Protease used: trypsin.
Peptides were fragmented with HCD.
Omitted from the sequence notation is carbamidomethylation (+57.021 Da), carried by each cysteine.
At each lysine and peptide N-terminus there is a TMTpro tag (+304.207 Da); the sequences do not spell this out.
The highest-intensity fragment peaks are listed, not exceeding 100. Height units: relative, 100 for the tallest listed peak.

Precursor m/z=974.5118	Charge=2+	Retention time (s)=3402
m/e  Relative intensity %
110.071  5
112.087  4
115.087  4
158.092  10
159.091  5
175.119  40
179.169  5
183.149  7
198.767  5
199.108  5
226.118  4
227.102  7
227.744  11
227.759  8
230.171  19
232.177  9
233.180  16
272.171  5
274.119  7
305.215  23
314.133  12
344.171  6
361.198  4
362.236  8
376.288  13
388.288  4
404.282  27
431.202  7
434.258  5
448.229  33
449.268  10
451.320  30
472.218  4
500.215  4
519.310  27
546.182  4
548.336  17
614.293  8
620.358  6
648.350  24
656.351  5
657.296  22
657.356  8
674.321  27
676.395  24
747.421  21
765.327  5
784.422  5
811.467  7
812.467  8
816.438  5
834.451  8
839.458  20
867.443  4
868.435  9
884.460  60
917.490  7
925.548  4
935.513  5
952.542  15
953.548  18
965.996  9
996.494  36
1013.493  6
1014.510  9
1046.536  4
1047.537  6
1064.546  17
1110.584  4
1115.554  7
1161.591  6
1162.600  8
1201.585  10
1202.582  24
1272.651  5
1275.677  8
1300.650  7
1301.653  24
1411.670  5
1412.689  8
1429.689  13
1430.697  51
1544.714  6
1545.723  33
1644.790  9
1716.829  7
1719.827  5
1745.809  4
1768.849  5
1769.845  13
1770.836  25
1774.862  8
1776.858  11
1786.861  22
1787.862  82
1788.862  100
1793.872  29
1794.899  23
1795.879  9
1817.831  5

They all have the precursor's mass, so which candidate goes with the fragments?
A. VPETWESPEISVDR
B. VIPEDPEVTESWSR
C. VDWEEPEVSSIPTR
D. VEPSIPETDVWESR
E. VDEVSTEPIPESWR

E - VDEVSTEPIPESWR.

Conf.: fairly high, 90%
Assigned peaks:
ion	m/z
Imm-R-NH3	112.087
y1-NH3	158.092
Imm-W	159.091
y1	175.119
tag ion	305.215
internal PES	314.133
y2-NH3	344.171
y2	361.198
a1	376.288
b1	404.282
y3-NH3	431.202
y3	448.229
internal PESW	500.215
b2	519.310
a3	620.358
b3	648.350
y5-NH3	657.296
y5	674.321
b4	747.421
b5-H2O	816.438
b5	834.451
y7-NH3	867.443
y7	884.460
b6-H2O	917.490
prec-NH3²⁺	965.996
y8	1013.493
b7-H2O	1046.536
b7	1064.546
b8	1161.591
b8 iso1	1162.600
y10	1201.585
y11	1300.650
y12-H2O	1411.670
y12	1429.689
y13	1544.714